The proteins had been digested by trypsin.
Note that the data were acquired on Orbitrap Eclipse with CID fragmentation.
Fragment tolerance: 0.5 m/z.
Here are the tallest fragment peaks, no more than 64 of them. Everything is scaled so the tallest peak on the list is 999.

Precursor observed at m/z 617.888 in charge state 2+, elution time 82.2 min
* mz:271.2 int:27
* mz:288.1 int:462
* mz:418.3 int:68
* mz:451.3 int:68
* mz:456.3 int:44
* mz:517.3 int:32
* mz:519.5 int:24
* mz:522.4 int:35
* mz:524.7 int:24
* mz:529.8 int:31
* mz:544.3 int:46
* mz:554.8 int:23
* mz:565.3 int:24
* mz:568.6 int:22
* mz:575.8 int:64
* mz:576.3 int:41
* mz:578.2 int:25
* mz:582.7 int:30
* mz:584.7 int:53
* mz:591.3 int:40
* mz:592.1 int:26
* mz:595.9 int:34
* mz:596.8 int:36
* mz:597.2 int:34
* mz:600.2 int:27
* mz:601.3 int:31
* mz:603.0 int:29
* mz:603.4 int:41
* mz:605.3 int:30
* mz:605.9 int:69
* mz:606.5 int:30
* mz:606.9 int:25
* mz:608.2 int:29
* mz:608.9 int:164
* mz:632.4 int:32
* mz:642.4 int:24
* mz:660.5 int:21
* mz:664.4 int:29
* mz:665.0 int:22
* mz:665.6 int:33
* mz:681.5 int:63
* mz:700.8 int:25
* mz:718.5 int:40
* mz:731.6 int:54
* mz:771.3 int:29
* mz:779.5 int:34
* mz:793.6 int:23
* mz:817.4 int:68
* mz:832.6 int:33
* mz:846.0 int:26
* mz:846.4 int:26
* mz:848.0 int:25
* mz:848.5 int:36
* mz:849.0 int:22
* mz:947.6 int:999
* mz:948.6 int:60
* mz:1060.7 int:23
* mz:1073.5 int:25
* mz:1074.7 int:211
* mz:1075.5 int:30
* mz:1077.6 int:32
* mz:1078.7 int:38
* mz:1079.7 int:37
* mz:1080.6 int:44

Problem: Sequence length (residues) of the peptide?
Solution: 8 residues long.

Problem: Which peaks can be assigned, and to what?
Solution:
mz,ion
288.1,y2 +LR
603.4,y5 +VTD
817.4,y7 +TL
418.3,b1 +(tmtpro)-L
519.5,b2 +T
632.4,b3 +L
731.6,b4 +V
832.6,b5 +T
947.6,b6 +D
1060.7,b7 +L
271.2,y2-NH3
608.9,prec-H2O²⁺
948.6,b6+i

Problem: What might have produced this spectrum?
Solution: (tmtpro)-LTLVTDLR
Match confidence: confident

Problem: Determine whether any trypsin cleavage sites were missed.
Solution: No missed cleavages.

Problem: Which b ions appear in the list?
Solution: b1, b2, b3, b4, b5, b6 and b7.